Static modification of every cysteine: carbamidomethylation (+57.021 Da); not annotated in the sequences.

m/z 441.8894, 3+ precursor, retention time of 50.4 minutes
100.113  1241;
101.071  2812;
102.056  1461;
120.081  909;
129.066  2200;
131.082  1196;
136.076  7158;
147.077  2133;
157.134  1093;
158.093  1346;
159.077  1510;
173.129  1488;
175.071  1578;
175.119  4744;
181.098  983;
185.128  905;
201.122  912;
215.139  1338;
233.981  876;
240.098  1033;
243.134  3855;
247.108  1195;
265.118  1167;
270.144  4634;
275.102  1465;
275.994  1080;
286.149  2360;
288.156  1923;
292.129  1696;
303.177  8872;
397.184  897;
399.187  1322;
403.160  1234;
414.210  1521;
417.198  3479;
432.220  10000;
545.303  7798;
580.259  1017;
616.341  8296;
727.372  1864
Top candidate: SSLEYQALEQR [99%]
Elemental formula: C56H90N16O21
Monoisotopic mass: 1322.6466 Da
Precursor error: -0.2 ppm
Measured neutral mass: 1322.646 Da
Assigned peaks: 432.220 = y3, 303.177 = y2, 616.341 = y5, 545.303 = y4, 136.076 = imm Y, 175.119 = y1, 270.144 = b3-H2O, 243.134 = int(LE), 417.198 = b4, 101.071 = imm Q, 286.149 = y2-NH3, 147.077 = a2, 288.156 = b3, 727.372 = y6-NH3, 292.129 = int(YQ), 175.071 = b2, 414.210 = y3-H2O, 173.129 = int(SL-CO), 102.056 = imm E, 158.093 = y1-NH3, 215.139 = int(LE-CO), 399.187 = b4-H2O, 157.134 = int(AL-CO), 580.259 = b5, 201.122 = int(SL), 185.128 = int(AL)

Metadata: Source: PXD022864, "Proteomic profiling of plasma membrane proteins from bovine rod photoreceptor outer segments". Organisms in this study: Bos taurus and Mus musculus. Conditions of this sample: material: retina serial section; section number: 1. Cleaved with trypsin. The spectra come from Q Exactive HF, and fragmentation was by HCD.